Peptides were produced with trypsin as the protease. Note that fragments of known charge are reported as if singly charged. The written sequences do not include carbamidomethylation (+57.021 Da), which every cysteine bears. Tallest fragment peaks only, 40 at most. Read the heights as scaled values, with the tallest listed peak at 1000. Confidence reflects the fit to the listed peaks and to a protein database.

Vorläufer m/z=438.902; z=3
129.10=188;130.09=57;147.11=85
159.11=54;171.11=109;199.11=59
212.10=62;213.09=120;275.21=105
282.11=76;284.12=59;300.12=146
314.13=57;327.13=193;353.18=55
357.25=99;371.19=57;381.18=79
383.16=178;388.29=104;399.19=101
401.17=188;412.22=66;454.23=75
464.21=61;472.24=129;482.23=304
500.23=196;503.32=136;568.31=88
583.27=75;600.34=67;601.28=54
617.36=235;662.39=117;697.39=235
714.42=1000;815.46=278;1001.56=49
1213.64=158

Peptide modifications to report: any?
No modifications to list.

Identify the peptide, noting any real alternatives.
TPDSVTPNDLKK (99%)

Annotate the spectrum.
129.10: y1-H2O, 130.09: y1-NH3, 147.11: y1, 171.11: a2, 199.11: b2, 212.10: int. PN, 213.09: int. PD, 275.21: y2, 282.11: int. PDS-H2O, 300.12: int. PDS, 314.13: b3, 327.13: int. PND, 383.16: b4-H2O, 388.29: y3, 399.19: int. PDSV, 401.17: b4, 412.22: int. VTPN, 472.24: a5, 482.23: b5-H2O, 500.23: b5, 503.32: y4, 568.31: int. PNDLK, 583.27: b6-H2O, 600.34: y5-NH3, 601.28: b6, 617.36: y5, 697.39: y6-NH3, 714.42: y6, 815.46: y7, 1001.56: y9, 1213.64: y11

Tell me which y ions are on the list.
y1, y2, y3, y4, y5, y6, y7, y9 and y11.

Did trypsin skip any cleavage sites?
Count: 1. Location: after K11.